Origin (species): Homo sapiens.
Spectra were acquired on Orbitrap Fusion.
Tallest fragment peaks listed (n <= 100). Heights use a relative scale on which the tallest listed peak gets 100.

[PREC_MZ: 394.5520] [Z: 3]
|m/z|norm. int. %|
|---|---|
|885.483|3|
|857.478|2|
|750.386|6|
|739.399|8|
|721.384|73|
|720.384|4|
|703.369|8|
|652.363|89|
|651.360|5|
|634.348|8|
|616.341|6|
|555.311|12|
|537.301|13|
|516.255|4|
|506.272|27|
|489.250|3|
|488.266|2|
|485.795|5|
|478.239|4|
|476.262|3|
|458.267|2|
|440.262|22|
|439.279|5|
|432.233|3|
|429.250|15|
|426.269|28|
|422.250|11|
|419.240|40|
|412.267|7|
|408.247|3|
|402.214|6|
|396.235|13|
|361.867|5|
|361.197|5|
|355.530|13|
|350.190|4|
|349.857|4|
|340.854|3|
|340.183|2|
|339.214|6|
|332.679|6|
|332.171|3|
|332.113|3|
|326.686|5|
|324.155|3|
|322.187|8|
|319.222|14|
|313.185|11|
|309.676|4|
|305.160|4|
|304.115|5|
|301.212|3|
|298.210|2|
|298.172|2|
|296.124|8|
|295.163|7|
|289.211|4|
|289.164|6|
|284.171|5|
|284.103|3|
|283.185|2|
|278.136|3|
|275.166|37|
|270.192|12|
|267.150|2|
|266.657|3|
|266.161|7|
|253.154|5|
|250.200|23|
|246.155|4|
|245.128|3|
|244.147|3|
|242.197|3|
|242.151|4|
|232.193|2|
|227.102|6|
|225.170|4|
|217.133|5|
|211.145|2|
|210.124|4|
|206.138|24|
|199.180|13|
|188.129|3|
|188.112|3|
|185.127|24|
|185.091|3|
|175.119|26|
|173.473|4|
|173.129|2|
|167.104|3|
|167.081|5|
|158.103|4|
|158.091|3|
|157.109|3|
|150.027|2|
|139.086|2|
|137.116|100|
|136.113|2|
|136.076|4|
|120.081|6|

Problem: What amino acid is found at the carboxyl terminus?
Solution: Arginine, written R.

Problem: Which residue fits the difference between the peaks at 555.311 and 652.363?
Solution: The separation is 97.052, consistent with proline (P) at residue mass 97.053.

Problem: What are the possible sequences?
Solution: ILK[+8.0142]S[+79.9663]PEIQR[+10.0083]
Confidence: secure, 99%

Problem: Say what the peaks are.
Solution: [(652.363, "y(5)+"), (721.384, "y(6)-H3PO4+"), (426.269, "y(3)+"), (185.127, "y(1)+"), (429.250, "y(7)-H3PO4++"), (537.301, "y(4)-H2O+"), (199.180, "a(2)+"), (555.311, "y(4)+"), (313.185, "y(2)+"), (634.348, "y(5)-H2O+"), (326.686, "y(5)++"), (485.795, "y(8)-H3PO4++"), (361.197, "y(6)-H3PO4++"), (478.239, "y(7)++"), (340.183, "int PEI")]

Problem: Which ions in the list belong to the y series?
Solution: y1, y2, y3, y4, y5 and y7.

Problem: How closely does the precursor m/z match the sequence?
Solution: The m/z should be 394.5518 in theory, so the error is +0.5 ppm.